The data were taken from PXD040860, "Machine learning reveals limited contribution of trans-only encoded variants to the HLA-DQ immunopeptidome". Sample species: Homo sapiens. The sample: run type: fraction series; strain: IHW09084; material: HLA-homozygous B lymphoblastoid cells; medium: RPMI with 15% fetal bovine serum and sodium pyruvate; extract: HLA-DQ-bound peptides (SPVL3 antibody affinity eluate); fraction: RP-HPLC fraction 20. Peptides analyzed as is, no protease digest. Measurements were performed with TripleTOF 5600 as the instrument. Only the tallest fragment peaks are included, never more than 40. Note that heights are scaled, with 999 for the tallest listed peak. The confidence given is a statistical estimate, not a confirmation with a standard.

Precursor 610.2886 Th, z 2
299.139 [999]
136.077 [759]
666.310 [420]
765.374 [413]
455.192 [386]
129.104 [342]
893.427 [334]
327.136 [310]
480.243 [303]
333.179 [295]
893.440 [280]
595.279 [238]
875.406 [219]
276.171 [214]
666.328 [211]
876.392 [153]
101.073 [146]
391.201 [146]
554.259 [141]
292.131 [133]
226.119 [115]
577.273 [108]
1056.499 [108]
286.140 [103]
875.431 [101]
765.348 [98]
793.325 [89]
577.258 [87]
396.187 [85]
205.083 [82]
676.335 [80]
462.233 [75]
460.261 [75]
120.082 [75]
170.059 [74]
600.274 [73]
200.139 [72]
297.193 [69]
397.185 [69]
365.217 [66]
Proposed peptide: YYQVADFKDA
Match confidence: 99%
Other possibilities: none
Mods: none; Formula: C57H78N12O18; Theoretical neutral mass: 1218.5557 Da; Intensity explained: 70%; Bonds covered: 8 of 9; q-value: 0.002; Observed mass: 1218.563 Da; Residues whose order the peaks leave open: D9-A10
Assignments:
205.083: y2+
333.179: y3+
480.243: y4+
595.279: y5+
666.310: y6+
765.374: y7+
893.440: y8+
1056.499: y9+
327.136: b2+
455.192: b3+
554.259: b4+
462.233: y4-H2O+
577.258: y5-H2O+
875.431: y8-H2O+
299.139: a2+
276.171: internal FK
286.140: internal VAD
292.131: internal YQ
391.201: internal YQV
120.082: Imm-F
136.077: Imm-Y